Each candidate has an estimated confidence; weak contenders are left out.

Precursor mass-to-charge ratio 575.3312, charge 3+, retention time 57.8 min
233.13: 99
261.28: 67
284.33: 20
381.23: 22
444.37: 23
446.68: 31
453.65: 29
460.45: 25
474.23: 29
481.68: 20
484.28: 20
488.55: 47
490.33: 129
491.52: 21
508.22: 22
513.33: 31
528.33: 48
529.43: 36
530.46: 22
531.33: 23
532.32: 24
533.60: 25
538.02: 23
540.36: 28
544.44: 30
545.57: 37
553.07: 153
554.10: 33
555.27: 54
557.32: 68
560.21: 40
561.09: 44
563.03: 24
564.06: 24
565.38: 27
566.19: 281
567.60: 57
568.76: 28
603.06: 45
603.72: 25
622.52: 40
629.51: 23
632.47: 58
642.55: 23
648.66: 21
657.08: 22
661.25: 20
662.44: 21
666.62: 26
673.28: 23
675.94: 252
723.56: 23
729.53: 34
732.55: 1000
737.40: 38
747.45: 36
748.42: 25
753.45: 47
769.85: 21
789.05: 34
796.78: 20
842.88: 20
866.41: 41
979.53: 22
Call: FIISGALHGVTPAALEK
Match confidence: very likely, 95%
PTMs: none
Molecular formula: C80H130N20O22
Monoisotopic mass: 1722.9669 Da
Precursor mass error: +2.8 ppm
Share of listed intensity explained: 44%
Cleavages seen: 4 of 16
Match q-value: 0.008
Species: Acidithiobacillus caldus
Peak identities: 531.33 y5; 729.53 y7; 675.94 y14²⁺; 732.55 y15²⁺; 261.28 b2; 513.33 y5-H2O; 233.13 a2; 490.33 a5

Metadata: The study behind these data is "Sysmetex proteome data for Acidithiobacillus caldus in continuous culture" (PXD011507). Species of origin: Acidithiobacillus caldus. Reference proteome of the acidophilic sulfur-oxidising bacterium Acidithiobacillus caldus grown axenically in continuous culture, part of a biomining project studying planktonic and biofilm cells of single and mixed acidophile cultures on chalcopyrite. Acetone-precipitated proteins dissolved in urea/thiourea, reduced with DTT, alkylated with iodoacetamide, digested with LysC then trypsin, desalted on STAGE tips; nano-LC with a 180 min gradient, Orbitrap MS/MS, positive mode, data-dependent acquisition. Sample details: strain: DSM 8584; genome: GCF_000175575.2; setting: axenic continuous culture, 38 °C; medium: Mackintosh basal salt medium with 5 mM potassium tetrathionate, pH 2.0. Digest: trypsin. MS instrument: LTQ Orbitrap Elite | fragmentation: CID. Fragment masses are of low resolution, good to about 0.5 m/z.